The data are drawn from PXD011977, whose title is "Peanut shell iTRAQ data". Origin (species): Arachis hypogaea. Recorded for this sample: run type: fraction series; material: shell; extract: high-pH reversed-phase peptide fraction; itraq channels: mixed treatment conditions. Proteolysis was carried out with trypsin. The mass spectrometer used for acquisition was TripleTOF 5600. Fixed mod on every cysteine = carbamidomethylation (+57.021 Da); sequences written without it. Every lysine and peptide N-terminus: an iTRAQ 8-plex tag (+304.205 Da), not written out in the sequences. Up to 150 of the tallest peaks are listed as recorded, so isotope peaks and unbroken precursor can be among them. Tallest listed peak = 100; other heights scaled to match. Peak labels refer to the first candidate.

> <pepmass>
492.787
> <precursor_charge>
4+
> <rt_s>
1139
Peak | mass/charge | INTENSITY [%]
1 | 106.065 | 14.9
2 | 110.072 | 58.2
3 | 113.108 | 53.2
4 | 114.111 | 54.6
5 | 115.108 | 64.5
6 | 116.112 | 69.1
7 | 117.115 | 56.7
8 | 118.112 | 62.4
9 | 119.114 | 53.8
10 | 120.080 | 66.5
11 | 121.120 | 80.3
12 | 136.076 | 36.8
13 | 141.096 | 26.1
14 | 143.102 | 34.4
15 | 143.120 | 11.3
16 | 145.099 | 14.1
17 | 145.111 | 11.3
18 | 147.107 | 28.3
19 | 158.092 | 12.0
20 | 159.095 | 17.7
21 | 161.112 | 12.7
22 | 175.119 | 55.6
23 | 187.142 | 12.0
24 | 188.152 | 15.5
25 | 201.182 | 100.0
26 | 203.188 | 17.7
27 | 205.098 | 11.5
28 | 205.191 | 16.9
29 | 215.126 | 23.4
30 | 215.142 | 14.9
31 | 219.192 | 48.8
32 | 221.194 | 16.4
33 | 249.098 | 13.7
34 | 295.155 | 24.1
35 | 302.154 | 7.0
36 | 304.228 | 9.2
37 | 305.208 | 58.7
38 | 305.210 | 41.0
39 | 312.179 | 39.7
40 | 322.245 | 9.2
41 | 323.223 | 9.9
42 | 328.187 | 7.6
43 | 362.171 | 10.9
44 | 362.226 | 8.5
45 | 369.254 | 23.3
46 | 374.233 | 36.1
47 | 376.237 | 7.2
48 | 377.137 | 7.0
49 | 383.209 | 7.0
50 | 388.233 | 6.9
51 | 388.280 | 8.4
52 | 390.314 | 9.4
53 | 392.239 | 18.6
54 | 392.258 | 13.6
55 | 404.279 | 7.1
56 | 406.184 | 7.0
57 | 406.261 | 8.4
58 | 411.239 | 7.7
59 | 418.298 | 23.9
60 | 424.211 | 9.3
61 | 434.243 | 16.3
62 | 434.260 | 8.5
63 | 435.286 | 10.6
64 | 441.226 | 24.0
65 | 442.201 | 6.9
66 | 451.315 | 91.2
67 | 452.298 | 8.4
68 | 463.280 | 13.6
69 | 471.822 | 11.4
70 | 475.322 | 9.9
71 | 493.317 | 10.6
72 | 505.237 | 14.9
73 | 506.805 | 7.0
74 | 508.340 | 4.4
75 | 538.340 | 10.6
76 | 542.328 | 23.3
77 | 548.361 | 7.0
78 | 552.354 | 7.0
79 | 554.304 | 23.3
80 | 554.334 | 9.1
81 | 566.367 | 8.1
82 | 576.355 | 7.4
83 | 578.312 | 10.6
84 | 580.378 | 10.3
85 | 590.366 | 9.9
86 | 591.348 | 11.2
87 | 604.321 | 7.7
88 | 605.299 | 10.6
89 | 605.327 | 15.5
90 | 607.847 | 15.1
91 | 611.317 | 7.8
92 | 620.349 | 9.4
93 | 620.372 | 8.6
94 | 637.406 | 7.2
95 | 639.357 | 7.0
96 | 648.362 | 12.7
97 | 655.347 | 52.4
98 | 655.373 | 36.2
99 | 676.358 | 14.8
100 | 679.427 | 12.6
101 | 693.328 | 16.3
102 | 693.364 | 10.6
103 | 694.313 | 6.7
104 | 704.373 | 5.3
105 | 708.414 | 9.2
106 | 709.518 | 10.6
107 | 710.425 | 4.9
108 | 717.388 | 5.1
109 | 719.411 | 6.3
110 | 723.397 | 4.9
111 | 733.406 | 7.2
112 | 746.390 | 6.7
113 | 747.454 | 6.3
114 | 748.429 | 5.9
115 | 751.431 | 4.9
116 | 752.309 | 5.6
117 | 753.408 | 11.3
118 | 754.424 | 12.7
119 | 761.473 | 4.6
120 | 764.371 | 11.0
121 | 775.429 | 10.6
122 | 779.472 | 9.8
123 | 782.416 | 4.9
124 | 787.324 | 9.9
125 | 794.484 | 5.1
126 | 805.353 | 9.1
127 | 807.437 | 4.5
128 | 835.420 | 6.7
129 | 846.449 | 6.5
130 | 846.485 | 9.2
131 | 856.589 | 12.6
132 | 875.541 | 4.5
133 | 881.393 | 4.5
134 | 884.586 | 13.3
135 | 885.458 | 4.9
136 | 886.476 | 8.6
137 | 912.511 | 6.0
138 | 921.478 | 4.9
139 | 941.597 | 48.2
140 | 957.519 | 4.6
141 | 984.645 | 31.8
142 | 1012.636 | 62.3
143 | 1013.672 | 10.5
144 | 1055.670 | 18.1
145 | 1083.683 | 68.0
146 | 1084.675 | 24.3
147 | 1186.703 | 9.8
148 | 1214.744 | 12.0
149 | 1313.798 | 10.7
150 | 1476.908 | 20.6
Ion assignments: 110.07: immonium H; 113.11: reporter; 114.11: reporter; 115.11: reporter; 116.11: reporter; 117.12: reporter; 118.11: reporter; 119.11: reporter; 121.12: reporter; 158.09: y1-NH3; 175.12: y1; 295.16: y2-NH3; 302.15: internal AMV; 312.18: y2; 369.25: b1^2+; 441.23: y3; 554.30: y4; 655.35: y5; 709.52: a1; 754.42: y6; 856.59: a2; 884.59: b2; 885.46: y7; 941.60: b3; 984.65: a4; 1012.64: b4; 1083.68: b5; 1214.74: b6; 1313.80: b7
Suggested sequence: KFGAAMVTLEHR [0.99]
Chemical formula: C74[13C]14H146N24[15N]2O22S | Calculated monoisotopic mass: 1967.1236 Da | Explained intensity: 39% | Bond coverage: 11 of 11 | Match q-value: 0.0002 | Neutral mass: 1967.119 Da | Order not fixed by the main ion series: none